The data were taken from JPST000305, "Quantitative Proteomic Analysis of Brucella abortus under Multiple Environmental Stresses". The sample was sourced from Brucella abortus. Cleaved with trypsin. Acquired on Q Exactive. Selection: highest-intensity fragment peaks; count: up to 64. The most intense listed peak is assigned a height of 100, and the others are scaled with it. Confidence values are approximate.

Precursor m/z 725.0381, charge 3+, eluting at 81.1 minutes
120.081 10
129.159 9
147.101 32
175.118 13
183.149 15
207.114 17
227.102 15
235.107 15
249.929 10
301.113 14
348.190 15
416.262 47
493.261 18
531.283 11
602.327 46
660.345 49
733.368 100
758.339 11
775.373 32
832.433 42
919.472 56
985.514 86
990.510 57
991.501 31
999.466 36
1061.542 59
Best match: DGQADVTAIGAIAASVMADAVAR
Reliability: 0.99
Modifications: none | Theoretical neutral mass: 2172.0845 Da | Precursor error: +3.7 ppm | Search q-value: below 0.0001 | From protein: Peptidase, T4 family (BruAb2_0832, Q577F9) | Position in protein: 287-309 | Organism: Brucella abortus | Precursor neutral mass: 2172.092 Da | Order taken from the database: D1-Q3, A4-A8, I9-A11, A20-A22
Ions assigned: 733.368 y7; 1061.542 y11; 990.510 y10; 919.472 y9; 416.262 y4; 602.327 y6; 832.433 y8; 999.466 b11; 301.113 b3; 175.118 y1; 758.339 b8; 531.283 y5